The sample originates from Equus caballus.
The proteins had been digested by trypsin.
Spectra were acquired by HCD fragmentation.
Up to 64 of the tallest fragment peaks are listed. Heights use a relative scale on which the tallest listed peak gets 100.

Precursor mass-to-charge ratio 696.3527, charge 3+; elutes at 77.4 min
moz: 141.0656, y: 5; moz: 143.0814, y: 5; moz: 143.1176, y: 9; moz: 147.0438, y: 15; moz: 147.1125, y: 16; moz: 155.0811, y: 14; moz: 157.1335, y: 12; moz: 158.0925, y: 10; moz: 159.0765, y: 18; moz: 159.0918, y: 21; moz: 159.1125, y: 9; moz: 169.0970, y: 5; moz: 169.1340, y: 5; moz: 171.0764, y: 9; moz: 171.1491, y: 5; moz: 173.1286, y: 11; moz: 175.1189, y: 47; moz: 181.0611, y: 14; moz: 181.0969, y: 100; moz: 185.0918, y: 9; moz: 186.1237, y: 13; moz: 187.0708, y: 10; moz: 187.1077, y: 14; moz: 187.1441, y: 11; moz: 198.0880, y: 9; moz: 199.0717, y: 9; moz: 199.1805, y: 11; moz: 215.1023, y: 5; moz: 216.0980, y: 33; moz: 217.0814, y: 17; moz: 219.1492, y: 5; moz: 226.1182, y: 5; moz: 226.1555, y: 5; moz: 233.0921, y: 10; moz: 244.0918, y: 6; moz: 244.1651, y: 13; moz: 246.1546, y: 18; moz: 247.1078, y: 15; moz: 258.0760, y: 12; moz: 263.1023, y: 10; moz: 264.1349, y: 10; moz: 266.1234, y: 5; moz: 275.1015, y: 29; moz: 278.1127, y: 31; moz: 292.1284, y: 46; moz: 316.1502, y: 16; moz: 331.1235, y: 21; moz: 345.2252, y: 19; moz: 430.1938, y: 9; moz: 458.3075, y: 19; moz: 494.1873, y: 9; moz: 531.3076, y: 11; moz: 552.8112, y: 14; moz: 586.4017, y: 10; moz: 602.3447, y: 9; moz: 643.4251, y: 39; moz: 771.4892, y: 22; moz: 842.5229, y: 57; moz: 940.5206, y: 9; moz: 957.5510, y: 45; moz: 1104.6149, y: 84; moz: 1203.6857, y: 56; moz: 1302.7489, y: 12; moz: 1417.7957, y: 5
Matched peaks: 175.1189 y1; 246.1546 y2; 345.2252 y3; 458.3075 y4; 586.4017 y5; 643.4251 y6; 771.4892 y7; 842.5229 y8; 957.5510 y9; 1104.6149 y10; 552.8112 y10²⁺; 1203.6857 y11; 602.3447 y11²⁺; 1302.7489 y12; 1417.7957 y13; 292.1284 b2; 158.0925 y1-NH3; 940.5206 y9-NH3; 275.1015 b2-NH3; 264.1349 a2; 159.0765 int. DA-CO; 186.1237 int. GK; 187.0708 int. DA; 187.1077 int. DV-CO; 198.0880 int. NT-H2O; 199.0717 int. TD-H2O; 215.1023 int. DV; 216.0980 int. NT; 217.0814 int. TD; 263.1023 int. FD; 278.1127 int. YN; 316.1502 int. TDV; 331.1235 int. NTD; 430.1938 int. NTDV; 494.1873 int. YNTD
Best candidate: YQYNTDVVFDAQGKLVAR
Confidence in the match: 0.90
Calculated monoisotopic mass: 2086.0484 Da
Precursor error: -5.8 ppm
Explained intensity: 68%
Cleavages seen: 14 of 17
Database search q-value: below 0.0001
From protein: Pantetheinase (VNN1, F6Z129)
Residues: 159-176
Organism: Equus caballus
Neutral mass: 2086.036 Da
Residues the ladder does not order: Y1-Q2, Y3-T5